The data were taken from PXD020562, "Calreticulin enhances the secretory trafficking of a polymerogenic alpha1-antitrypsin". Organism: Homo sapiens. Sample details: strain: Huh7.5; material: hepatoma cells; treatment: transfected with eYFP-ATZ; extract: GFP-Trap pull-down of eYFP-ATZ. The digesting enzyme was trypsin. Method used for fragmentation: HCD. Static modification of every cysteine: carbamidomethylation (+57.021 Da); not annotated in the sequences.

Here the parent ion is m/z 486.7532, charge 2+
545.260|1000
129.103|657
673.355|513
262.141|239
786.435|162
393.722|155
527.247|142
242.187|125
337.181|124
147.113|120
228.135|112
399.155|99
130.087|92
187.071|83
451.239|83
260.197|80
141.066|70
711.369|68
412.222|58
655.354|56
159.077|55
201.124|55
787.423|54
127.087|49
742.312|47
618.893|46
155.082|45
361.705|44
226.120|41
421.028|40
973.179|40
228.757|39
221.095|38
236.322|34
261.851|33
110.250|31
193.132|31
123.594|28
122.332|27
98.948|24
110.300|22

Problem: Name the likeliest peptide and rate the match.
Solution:
* ADIKGPEDK (99%)

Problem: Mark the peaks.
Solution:
y1	147.113
y2	262.141
y5	545.260
y6	673.355
y6++	337.181
y7	786.435
y7++	393.722
y8++	451.239
b2	187.071
b7	711.369
y1-H2O	129.103
y1-NH3	130.087
y5-H2O	527.247
a2	159.077
internal GP-CO	127.087
internal GP	155.082
internal IK	242.187
internal GPED	399.155
internal KGPE	412.222

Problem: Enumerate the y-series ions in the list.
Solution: y1, y2, y5, y6, y7 and y8.